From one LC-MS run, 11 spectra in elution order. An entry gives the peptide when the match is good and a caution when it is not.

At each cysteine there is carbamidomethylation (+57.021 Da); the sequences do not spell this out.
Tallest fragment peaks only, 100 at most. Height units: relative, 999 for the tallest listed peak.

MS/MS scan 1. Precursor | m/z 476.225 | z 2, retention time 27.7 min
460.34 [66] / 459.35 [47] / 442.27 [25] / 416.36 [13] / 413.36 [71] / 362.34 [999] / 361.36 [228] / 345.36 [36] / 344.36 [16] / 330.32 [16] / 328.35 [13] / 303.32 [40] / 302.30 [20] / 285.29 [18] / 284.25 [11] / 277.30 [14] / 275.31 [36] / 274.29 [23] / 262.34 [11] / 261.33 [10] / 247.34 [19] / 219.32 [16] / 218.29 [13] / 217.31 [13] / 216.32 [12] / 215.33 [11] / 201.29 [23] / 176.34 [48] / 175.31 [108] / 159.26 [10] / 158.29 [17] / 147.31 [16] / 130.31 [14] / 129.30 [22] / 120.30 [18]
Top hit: METDLQSK
Estimated probability: 45%
Alternatives: none of these - 55%
Marked peaks: 362.34 y3 or b3; 459.35 b4-18; 129.30 y1-18

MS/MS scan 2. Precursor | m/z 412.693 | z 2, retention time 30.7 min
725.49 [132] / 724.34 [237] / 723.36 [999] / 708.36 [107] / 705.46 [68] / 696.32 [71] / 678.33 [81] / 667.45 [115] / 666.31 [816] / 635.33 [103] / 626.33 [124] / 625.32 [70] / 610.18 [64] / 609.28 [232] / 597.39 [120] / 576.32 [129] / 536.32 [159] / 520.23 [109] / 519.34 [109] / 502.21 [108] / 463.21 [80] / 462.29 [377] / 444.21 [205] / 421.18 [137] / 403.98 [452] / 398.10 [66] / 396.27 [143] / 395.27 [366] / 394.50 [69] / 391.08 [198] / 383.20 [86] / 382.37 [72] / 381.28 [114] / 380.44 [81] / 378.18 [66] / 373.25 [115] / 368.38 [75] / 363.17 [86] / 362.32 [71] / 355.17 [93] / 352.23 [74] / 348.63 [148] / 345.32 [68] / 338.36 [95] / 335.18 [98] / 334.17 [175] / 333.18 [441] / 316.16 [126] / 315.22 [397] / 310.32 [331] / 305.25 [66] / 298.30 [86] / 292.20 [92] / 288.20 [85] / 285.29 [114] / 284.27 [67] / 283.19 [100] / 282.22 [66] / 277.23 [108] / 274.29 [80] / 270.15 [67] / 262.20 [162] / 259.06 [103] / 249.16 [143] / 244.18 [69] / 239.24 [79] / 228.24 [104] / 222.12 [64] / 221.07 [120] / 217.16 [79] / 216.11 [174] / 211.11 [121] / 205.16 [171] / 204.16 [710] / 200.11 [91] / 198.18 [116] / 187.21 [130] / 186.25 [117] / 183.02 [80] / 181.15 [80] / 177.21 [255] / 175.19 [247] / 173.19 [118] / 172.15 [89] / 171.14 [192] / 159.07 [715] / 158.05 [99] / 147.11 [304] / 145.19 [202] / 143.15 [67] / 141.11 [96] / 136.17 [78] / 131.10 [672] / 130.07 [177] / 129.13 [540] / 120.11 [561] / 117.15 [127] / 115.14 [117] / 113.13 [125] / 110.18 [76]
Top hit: TGGFEEGK
Estimated probability: 99%
Alternatives: none
Marked peaks: 723.36 y7; 666.31 y6; 159.07 b2; 204.16 y2; 131.10 a2; 120.11 Imm-F; 129.13 y1-18; 403.98 parent-18^2; 333.18 y3; 462.29 y4; 147.11 y1; 724.34 y7 13C; 609.28 y5; 444.21 y4-18; 216.11 b3; 198.18 b3-18; 667.45 y6 13C; 141.11 b2-18; 363.17 b4; 678.33 b7; 463.21 y4 13C; 362.32 y7^2; 305.25 y5^2; 610.18 y5 13C

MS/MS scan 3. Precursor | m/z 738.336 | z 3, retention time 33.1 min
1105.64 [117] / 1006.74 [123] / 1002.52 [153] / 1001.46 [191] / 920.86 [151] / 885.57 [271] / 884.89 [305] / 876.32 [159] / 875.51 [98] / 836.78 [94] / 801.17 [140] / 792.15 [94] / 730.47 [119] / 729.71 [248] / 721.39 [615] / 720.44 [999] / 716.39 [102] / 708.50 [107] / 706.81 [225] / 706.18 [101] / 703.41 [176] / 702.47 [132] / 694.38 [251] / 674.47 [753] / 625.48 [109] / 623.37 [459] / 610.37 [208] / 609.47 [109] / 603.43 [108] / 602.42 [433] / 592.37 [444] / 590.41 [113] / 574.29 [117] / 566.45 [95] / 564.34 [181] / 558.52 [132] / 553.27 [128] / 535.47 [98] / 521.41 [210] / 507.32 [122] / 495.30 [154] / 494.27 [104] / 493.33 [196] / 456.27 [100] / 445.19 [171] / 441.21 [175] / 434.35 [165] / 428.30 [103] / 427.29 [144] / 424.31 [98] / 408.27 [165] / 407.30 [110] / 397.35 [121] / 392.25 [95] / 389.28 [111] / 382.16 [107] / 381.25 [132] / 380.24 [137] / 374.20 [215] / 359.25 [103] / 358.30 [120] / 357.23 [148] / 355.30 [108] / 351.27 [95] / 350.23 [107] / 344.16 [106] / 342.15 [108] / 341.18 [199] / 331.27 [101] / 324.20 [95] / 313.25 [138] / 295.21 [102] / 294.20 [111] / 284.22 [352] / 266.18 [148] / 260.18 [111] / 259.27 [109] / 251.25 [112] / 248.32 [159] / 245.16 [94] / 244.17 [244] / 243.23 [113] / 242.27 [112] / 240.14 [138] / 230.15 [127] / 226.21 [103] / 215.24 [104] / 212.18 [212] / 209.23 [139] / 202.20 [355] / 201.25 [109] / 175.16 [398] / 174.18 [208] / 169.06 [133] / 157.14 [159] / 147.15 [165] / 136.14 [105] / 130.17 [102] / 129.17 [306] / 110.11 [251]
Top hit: NSGDAPAATEGHTEATTPAGETK
Estimated probability: 99%
Alternatives: none
Marked peaks: 602.42 y6; 202.20 b2; 129.17 y1-18; 884.89 y18^2; 110.11 Imm-H; 374.20 b4; 174.18 a2; 703.41 y7; 445.19 b5; 434.35 y4; 147.15 y1; 248.32 y2; 920.86 y19^2; 357.23 b4-17; 801.17 y16^2; 553.27 y11^2; 1006.74 y21^2; 1105.64 y11; 259.27 b3; 603.43 y6 13C; 875.51 y9; 836.78 y17^2

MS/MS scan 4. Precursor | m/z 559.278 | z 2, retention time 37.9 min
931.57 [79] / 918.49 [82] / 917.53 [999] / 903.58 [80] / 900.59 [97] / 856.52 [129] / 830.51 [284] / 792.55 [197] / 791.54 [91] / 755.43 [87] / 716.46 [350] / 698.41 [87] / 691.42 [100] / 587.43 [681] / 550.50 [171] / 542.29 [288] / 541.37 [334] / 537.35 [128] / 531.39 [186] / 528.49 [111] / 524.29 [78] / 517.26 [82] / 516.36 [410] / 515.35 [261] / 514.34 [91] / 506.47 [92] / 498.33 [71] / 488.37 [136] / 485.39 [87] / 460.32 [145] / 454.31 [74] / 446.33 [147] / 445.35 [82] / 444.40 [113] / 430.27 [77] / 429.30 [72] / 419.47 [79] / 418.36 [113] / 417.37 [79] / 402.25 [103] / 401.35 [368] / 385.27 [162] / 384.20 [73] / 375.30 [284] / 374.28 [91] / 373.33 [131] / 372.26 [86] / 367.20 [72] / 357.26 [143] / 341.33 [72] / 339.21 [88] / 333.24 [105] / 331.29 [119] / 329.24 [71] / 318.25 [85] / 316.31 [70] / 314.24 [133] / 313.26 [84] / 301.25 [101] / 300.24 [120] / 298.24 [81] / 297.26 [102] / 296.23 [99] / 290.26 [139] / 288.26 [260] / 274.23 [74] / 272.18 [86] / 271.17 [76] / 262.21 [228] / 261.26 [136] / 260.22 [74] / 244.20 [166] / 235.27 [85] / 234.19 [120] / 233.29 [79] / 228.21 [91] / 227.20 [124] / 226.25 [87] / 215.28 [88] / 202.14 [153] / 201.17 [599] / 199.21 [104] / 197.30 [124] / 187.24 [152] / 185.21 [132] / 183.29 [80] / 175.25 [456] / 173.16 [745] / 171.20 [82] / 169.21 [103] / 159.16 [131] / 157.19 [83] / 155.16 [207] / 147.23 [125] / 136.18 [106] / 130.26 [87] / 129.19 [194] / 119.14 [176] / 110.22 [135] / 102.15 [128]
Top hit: AESNEADLIR
Estimated probability: 99%
Alternatives: none
Marked peaks: 917.53 y8; 173.16 a2; 587.43 y5; 201.17 b2; 175.25 y1; 516.36 y4; 401.35 y3; 716.46 y6; 830.51 y7; 288.26 y2 or b3; 550.50 parent-18^2; 385.27 b4-17; 402.25 b4; 698.41 y6-18; 157.19 y1-18; 517.26 y4 13C; 918.49 y8 13C; 183.29 b2-18; 260.22 a3; 384.20 b4-18; 498.33 y4-18

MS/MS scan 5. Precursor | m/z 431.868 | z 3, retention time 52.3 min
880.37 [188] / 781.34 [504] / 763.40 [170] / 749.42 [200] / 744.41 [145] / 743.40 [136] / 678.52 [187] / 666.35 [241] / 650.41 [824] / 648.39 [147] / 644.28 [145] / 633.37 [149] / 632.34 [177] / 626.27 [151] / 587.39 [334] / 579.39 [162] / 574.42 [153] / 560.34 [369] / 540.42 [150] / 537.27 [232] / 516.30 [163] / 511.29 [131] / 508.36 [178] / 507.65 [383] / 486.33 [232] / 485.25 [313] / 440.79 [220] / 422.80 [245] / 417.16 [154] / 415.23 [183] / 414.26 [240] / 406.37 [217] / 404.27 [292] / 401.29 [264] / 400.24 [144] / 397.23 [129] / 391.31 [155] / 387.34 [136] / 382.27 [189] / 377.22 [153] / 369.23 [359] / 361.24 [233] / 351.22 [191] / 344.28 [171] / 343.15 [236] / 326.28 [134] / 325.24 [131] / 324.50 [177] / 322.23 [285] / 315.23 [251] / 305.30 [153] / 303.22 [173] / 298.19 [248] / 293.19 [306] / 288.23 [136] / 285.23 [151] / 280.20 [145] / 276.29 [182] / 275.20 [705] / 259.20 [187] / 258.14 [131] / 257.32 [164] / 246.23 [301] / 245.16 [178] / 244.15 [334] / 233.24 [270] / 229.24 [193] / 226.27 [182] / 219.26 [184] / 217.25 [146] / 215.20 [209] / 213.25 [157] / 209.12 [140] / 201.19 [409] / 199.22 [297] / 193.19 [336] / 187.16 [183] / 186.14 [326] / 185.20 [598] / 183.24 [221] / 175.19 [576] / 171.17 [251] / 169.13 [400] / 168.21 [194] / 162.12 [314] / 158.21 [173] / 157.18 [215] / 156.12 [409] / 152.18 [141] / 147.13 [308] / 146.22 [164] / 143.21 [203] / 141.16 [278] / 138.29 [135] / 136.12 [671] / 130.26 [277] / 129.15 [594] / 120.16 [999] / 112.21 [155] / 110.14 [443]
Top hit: ANEVVDEMLHH
Estimated probability: 99%
Alternatives: none
Marked peaks: 275.20 y2-18; 781.34 y6; 110.14 Imm-H; 156.12 y1; 147.13 y2^2; 293.19 y2; 315.23 b3; 666.35 y5; 414.26 b4; 537.27 y4; 440.79 y7^2; 406.37 y3; 880.37 y7; 257.32 b5^2; 391.31 y6^2

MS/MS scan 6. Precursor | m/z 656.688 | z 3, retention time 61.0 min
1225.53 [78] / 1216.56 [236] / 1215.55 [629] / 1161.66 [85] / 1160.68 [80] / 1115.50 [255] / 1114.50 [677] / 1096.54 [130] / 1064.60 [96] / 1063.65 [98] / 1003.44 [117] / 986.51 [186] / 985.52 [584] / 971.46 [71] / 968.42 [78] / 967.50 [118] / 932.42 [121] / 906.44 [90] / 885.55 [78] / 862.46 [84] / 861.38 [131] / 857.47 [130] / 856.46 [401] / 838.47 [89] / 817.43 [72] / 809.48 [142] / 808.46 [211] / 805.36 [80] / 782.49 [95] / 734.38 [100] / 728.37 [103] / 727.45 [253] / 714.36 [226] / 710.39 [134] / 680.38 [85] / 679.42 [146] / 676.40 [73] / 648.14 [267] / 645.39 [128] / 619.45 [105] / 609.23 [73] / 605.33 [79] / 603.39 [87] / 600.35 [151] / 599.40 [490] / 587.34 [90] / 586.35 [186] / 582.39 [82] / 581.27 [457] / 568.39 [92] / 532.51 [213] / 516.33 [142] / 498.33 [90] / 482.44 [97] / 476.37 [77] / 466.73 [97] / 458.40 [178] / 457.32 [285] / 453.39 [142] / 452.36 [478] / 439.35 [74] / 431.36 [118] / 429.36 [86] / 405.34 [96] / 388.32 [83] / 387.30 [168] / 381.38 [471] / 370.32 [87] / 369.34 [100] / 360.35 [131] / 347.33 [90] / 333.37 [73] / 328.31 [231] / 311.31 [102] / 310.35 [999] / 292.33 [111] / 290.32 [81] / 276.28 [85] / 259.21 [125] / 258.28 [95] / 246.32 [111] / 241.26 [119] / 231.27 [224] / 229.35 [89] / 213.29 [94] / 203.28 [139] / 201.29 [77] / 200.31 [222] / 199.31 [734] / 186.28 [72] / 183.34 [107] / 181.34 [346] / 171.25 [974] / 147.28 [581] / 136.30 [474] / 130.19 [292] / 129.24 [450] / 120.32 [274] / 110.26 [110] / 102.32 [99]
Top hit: KAFGQFEPPALYHHVVK
Estimated probability: 99%
Alternatives: none
Marked peaks: 310.35 y5^2; 147.28 y1; 136.30 Imm-Y; 581.27 y10^2; 129.24 y1-18; 532.51 y9^2; 808.46 b7; 679.42 b6; 809.48 b7 13C; 645.39 y11^2; 246.32 y2; 110.26 Imm-H; 619.45 y5; 1063.65 y9; 482.44 y4; 782.49 y6; 347.33 b3; 680.38 b6 13C; 1160.68 y10

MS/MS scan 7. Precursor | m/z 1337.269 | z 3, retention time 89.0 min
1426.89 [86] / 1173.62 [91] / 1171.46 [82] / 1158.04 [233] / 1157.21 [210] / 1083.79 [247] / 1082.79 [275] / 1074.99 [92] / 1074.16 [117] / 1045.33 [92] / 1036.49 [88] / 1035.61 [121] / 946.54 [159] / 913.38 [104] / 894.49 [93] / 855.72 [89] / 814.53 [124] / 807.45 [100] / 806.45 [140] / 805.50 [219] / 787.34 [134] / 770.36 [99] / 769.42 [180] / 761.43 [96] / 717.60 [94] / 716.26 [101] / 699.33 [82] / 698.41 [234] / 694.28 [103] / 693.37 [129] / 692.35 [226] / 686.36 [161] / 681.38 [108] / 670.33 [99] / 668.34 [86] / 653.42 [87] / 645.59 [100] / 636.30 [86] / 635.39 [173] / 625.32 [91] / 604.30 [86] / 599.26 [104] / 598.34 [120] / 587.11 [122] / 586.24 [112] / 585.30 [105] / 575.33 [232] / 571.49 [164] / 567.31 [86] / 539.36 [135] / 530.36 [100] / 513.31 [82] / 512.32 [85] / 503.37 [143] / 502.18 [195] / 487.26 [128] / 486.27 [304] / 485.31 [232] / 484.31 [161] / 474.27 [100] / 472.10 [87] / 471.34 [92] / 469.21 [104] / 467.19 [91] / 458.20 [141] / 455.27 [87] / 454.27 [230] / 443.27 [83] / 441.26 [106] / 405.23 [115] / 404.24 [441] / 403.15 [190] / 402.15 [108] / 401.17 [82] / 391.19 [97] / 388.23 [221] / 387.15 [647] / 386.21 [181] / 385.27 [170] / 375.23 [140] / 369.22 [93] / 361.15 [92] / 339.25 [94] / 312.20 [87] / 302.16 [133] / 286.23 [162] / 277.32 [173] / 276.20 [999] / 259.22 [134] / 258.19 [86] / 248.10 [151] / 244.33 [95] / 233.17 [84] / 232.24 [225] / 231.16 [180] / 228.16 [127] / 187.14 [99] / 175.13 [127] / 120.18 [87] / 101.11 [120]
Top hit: QFQVFNDQNTSSYSAEPQLDVNYYHNDLGPFDTR
Estimated probability: 90%
Alternatives: none
Marked peaks: 276.20 y2 or b2; 387.15 b3-17; 404.24 b3; 486.27 b4-17; 1082.79 y18^2; 485.31 b4-18; 692.35 y6; 388.23 b3-17 13C; 805.50 y7; 386.21 b3-18; 635.39 y5; 806.45 y7 13C; 259.22 y2-17 or b2-17; 693.37 y6 13C; 487.26 b4-17 13C; 175.13 y1; 101.11 a1; 405.23 b3 13C; 391.19 y3; 120.18 Imm-F; 258.19 b2-18 or y2-18; 636.30 y5 13C; 1171.46 y10

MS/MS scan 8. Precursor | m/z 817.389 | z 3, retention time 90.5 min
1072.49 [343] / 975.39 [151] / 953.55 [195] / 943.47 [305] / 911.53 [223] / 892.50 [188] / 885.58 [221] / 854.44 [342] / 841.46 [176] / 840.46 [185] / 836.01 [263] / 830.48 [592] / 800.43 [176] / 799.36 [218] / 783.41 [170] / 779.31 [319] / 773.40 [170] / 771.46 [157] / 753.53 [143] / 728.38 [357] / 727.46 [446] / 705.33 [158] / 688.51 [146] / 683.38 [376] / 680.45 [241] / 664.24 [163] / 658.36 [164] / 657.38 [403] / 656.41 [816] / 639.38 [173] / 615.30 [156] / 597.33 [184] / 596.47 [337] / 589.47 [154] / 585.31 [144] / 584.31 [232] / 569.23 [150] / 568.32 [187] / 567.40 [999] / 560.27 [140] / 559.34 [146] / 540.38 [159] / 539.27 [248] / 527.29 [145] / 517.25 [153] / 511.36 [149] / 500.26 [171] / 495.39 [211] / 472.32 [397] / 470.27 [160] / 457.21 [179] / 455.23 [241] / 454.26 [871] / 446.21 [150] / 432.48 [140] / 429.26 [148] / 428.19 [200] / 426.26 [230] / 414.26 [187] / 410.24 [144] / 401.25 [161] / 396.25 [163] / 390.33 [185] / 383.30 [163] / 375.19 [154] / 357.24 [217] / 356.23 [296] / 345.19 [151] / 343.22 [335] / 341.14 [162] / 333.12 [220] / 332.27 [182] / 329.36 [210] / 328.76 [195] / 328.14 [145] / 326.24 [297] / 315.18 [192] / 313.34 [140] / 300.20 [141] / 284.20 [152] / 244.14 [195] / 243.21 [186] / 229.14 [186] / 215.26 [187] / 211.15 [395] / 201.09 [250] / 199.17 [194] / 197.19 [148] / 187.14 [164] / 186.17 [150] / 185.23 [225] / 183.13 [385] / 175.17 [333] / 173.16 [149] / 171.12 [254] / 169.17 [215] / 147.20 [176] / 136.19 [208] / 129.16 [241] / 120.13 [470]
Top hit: ANM[Oxidation]LAM[Oxidation]DIQGTSIEIFSTYNAK
Estimated probability: 99%
Alternatives: none
Marked peaks: 830.48 y7; 120.13 Imm-F; 472.32 y8^2; 683.38 y6; 1072.49 y9; 596.47 y5; 779.31 b7; 943.47 y8; 201.09 y2-17; 129.16 y1-18; 333.12 b3; 495.39 y4; 136.19 Imm-Y; 428.19 b4-18; 315.18 b3-18 or y3-17; 892.50 b8; 332.27 y3; 147.20 y1; 500.26 b5-17; 664.24 b6; 517.25 b5; 446.21 b4

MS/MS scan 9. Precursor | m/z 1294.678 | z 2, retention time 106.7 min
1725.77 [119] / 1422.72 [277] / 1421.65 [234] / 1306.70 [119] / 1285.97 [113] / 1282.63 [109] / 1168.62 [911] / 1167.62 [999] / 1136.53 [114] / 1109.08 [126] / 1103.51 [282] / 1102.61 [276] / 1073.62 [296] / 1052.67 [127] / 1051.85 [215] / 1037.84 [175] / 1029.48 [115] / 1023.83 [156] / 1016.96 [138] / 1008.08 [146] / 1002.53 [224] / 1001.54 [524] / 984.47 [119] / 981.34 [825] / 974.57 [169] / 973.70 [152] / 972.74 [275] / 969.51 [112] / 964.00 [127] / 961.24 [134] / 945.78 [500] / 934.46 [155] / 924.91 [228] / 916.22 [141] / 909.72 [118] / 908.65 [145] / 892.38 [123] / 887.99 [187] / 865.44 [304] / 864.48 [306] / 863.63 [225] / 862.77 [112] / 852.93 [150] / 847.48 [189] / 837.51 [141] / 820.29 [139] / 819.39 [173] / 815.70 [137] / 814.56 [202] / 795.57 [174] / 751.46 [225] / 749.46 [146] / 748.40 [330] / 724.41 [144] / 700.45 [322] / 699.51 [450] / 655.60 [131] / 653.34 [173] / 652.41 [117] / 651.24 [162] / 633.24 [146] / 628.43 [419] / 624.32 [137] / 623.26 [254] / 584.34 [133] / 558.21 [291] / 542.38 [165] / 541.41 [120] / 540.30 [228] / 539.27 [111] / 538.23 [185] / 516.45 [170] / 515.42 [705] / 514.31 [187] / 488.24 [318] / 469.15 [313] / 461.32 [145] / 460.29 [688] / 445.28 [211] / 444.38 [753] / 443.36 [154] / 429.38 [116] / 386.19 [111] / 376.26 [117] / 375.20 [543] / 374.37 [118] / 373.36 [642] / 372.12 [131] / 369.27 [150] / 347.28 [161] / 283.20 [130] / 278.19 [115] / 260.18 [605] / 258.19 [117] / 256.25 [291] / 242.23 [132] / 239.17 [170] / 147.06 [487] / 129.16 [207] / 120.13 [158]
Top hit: LGFGIYNVHTGFDPANADALAALLK
Estimated probability: 99%
Alternatives: none
Marked peaks: 1167.62 y12; 1168.62 y12 13C; 444.38 y4; 515.42 y5; 460.29 a5; 373.36 y3; 260.18 y2; 375.20 b4; 1001.54 b9; 147.06 y1; 699.51 y7; 628.43 y6; 748.40 b7-17; 488.24 b5; 864.48 b8; 1102.61 b10; 1421.65 b13; 1002.53 b9 13C; 445.28 y4 13C; 129.16 y1-18; 814.56 y8; 847.48 b8-17; 795.57 b15^2; 516.45 y5 13C; 651.24 b6; 347.28 a4; 120.13 Imm-F; 749.46 b7-17 13C; 815.70 y8 13C; 584.34 y12^2; 242.23 y2-18; 984.47 b9-17; 1306.70 b12; 374.37 y3 13C; 376.26 b4 13C; 1285.97 parent-18^2; 969.51 y19^2; 1282.63 y13

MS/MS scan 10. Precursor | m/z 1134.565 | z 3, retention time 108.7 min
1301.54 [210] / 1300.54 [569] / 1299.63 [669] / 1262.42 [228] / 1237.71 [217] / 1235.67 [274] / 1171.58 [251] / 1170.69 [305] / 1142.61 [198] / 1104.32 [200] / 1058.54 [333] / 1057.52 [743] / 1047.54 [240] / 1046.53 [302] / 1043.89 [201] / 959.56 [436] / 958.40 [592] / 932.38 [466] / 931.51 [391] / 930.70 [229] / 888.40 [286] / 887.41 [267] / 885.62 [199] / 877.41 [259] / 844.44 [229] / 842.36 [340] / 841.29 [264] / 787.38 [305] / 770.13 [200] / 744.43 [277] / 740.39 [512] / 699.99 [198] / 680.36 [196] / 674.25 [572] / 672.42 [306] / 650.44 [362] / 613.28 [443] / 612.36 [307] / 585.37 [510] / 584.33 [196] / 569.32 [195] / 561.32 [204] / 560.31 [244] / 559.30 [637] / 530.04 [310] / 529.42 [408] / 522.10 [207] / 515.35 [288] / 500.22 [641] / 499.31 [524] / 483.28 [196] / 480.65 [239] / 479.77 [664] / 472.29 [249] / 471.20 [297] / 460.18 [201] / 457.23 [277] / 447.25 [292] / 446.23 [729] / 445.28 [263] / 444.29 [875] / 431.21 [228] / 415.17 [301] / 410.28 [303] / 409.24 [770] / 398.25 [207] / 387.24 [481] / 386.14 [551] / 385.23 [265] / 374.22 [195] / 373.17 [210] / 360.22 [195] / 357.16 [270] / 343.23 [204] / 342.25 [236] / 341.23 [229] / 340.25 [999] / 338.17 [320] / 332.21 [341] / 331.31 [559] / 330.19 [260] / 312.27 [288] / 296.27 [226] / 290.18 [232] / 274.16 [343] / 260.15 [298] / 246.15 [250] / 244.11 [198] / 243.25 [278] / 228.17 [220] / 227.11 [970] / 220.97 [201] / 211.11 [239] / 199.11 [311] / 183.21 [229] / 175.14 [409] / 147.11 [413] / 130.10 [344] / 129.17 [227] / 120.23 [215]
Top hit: RNDILQM[Oxidation]AVLEPELCILDESDSGLDIDALK
Estimated probability: 99%
Alternatives: none
Marked peaks: 444.29 b7^2; 1057.52 b9; 446.23 y4; 1299.63 b11; 479.77 b8^2; 559.30 y5; 958.40 b8; 674.25 y6; 1300.54 b11 13C; 331.31 y3; 386.14 b3; 499.31 b4; 740.39 b6; 959.56 b8 13C; 147.11 y1; 529.42 b9^2; 931.51 y9; 650.44 b11^2; 1058.54 b9 13C; 612.36 b5; 1170.69 b10; 787.38 y7; 1046.53 y10; 260.15 y2; 447.25 y4 13C; 887.41 b7; 1171.58 b10 13C; 560.31 y5 13C; 1047.54 y10 13C; 844.44 y8; 129.17 a1 or y1-18; 1142.61 a10; 584.33 a5

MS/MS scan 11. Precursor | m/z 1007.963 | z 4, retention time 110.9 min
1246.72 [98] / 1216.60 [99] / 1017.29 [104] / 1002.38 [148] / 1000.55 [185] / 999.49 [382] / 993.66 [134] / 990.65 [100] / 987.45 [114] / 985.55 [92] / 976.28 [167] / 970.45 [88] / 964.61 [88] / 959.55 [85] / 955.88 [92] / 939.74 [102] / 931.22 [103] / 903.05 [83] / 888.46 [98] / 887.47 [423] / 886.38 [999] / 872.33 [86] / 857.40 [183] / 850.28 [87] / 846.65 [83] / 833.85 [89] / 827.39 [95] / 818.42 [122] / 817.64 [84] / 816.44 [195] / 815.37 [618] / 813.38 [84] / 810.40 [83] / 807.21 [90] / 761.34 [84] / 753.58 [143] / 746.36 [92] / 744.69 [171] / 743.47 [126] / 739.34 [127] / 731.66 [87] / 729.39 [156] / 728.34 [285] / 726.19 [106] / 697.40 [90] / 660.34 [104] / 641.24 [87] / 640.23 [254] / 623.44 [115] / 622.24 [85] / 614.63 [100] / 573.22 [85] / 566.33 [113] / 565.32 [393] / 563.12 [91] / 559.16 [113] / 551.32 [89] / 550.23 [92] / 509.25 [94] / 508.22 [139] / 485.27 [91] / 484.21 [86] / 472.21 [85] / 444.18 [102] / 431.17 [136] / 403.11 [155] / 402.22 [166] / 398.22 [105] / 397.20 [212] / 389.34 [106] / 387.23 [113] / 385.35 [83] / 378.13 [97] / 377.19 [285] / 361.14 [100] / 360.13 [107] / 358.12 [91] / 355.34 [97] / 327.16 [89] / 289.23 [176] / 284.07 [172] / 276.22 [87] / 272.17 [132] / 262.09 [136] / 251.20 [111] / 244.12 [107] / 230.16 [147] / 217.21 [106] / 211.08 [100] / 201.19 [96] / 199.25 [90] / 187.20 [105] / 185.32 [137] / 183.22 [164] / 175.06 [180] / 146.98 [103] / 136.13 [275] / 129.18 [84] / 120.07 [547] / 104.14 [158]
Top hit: EATFQTTEPTRDEFPLGEAGDVMFNDMIASYYINR
Estimated probability: 90%
Alternatives: none
Marked peaks: 886.38 y7; 815.37 y6; 120.07 Imm-F; 887.47 y7 13C; 565.32 y4; 999.49 y8; 728.34 y5; 136.13 Imm-Y; 816.44 y6 13C; 1000.55 y8 13C; 175.06 y1; 289.23 y2; 284.07 b3-18; 402.22 y3; 104.14 Imm-M; 729.39 y5 13C; 431.17 b4-18; 987.45 b9-18; 566.33 y4 13C; 990.65 y17^2; 827.39 b14^2; 761.34 b7-18

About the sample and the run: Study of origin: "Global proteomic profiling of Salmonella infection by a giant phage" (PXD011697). The sample under study is from Salmonella phage SPN3US. The sample: material: cells; medium: M9CA medium with glucose. Proteolysis: trypsin. MS/MS acquired on Orbitrap Fusion Lumos. Fragment masses are of low resolution, good to about 0.5 m/z.